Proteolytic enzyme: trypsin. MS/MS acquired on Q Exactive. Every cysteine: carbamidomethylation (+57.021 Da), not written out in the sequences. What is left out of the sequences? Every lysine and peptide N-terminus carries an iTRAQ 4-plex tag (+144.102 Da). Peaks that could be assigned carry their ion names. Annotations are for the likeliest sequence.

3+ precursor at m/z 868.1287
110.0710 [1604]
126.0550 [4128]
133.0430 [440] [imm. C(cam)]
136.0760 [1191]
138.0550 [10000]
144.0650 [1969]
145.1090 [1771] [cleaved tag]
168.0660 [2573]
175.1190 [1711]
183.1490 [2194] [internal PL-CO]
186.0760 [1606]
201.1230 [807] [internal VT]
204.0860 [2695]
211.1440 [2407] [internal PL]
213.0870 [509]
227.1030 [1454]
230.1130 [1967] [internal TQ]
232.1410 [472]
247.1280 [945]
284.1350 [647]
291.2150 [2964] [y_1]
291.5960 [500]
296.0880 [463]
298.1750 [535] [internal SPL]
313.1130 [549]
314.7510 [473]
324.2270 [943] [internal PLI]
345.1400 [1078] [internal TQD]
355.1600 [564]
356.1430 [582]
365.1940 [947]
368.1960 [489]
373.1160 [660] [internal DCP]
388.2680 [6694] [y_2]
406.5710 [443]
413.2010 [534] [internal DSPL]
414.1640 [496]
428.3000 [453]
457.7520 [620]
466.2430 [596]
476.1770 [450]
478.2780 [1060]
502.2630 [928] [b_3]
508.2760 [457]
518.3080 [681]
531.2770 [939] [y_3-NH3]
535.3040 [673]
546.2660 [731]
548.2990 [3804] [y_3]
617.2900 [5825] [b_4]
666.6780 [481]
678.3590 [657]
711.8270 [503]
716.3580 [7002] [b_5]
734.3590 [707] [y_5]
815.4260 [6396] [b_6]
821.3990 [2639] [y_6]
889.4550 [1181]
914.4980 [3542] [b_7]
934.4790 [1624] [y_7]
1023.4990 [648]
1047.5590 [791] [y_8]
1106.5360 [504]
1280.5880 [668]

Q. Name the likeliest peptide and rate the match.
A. IEDDVVVTQDSPLILSADCPK
Reliability: 90%

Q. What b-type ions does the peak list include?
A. b3, b4, b5, b6 and b7.

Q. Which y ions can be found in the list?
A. y1, y2, y3, y5, y6, y7 and y8.

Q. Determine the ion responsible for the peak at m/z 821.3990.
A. m/z 821.3990, ion y_6, the last 6 residues (SADCPK), charge 1+.